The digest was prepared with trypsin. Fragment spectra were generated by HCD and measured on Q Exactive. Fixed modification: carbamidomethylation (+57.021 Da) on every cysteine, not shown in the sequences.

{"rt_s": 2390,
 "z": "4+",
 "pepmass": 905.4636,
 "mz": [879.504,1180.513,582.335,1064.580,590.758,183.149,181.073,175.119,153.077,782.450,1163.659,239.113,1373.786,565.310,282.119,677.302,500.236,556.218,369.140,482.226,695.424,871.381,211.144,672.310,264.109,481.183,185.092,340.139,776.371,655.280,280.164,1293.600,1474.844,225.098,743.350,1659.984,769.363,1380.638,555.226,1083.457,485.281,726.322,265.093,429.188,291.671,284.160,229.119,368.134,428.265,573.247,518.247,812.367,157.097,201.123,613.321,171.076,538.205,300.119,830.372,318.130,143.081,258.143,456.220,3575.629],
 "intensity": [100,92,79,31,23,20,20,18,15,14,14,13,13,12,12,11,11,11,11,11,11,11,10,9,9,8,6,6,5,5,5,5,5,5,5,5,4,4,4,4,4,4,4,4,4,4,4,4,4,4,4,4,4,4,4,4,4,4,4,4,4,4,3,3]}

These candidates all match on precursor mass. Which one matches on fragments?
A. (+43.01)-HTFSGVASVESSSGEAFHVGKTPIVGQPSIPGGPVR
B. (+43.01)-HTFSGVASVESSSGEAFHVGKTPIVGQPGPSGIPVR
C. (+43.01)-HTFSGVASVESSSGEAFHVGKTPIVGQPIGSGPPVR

A, which is (+43.01)-HTFSGVASVESSSGEAFHVGKTPIVGQPSIPGGPVR. Count the b and y ions that match: 20 for A, 16 for B and 16 for C.

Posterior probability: 90%
Fragment ions: 153.077 a1, 157.097 internal GV, 175.119 y1, 181.073 b1, 183.149 internal PI-CO, 185.092 internal PS, 201.123 internal SI, 211.144 internal PI, 229.119 internal VE, 258.143 internal VAS, 264.109 b2-H2O, 282.119 b2, 291.671 y6++, 428.265 y4, 429.188 b3, 456.220 b9-H2O++, 485.281 y5, 555.226 b5-H2O, 565.310 y6-NH3, 573.247 b5, 582.335 y6, 672.310 b6, 695.424 y7, 743.350 b7, 782.450 y8, 812.367 b8-H2O, 830.372 b8, 879.504 y9, 1064.580 y11, 1163.659 y12, 1373.786 y14, 1474.844 y15, 1659.984 y17